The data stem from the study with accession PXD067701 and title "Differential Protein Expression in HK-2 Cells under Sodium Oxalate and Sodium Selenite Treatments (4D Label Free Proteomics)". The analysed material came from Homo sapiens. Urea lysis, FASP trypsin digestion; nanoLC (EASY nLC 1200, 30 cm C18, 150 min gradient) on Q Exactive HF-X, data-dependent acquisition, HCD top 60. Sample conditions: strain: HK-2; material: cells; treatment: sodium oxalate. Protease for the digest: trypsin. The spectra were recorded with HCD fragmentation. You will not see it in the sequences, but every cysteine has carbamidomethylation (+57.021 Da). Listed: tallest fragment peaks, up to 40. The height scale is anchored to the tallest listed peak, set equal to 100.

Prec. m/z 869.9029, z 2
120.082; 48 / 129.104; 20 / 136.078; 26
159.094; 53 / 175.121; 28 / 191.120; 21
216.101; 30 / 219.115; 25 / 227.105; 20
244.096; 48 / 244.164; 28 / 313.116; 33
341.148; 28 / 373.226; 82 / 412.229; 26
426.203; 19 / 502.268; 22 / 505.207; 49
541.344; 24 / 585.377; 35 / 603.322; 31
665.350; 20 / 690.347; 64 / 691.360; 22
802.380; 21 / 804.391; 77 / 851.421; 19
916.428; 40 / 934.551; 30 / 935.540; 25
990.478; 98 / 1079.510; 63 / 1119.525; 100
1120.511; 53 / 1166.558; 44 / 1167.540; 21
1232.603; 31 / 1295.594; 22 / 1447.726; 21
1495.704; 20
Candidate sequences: {"NESLESPMGEWGFQK": "90%"}
Mods: none
Calculated monoisotopic mass: 1737.7668 Da
Mass error: +14.0 ppm
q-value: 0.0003
Protein match: Starch-binding domain-containing protein 1 (STBD1, O95210)
Explained peaks: 120.082 = imm(F), 129.104 = y1-18, 159.094 = imm(W), 216.101 = a2, 244.096 = b2, 313.116 = b3-18, 426.203 = y7^2, 665.350 = y5, 851.421 = y7, 1079.510 = y9, 1166.558 = y10, 1295.594 = y11, 1495.704 = y13